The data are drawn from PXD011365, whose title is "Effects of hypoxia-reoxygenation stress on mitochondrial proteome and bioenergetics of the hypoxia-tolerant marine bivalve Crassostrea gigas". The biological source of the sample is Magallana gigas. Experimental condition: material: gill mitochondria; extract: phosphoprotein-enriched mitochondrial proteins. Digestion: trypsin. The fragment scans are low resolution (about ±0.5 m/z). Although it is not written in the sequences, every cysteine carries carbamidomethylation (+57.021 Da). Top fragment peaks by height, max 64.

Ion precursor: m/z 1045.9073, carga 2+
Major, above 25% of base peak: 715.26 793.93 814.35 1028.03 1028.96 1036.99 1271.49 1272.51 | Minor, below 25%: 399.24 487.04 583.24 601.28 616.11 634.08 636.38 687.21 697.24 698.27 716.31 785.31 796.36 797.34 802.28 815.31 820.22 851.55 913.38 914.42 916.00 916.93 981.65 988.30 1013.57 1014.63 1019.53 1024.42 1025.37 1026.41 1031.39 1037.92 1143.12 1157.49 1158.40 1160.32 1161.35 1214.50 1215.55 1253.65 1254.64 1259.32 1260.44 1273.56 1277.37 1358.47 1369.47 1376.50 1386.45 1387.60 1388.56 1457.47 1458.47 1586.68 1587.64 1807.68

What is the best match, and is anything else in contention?
EMEDEADGGDEVVNSDDHK - 0.99

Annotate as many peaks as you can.
399.24 y3
601.28 y5
715.26 y6
814.35 y7
913.38 y8
1157.49 y10
1214.50 y11
1271.49 y12
636.38 y12 2+
1386.45 y13
1457.47 y14
1586.68 y15
793.93 y15 2+
851.55 y16 2+
916.00 y17 2+
981.65 y18 2+
634.08 b5
820.22 b7
1277.37 b12
1376.50 b13
1807.68 b17
583.24 y5-H2O
697.24 y6-H2O
698.27 y6-NH3
796.36 y7-H2O
1024.42 y9-H2O
1369.47 y13-NH3
487.04 b4-H2O
616.11 b5-H2O
687.21 b6-H2O
802.28 b7-H2O
1031.39 b10-H2O
1160.32 b11-H2O
1259.32 b12-H2O
1358.47 b13-H2O
1036.99 precursor-H2O 2+
716.31 y6 13C
815.31 y7 13C
914.42 y8 13C
1158.40 y10 13C
1215.55 y11 13C
1260.44 b12-H2O 13C
1272.51 y12 13C
1387.60 y13 13C
1458.47 y14 13C
1587.64 y15 13C

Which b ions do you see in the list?
b5, b7, b12, b13 and b17.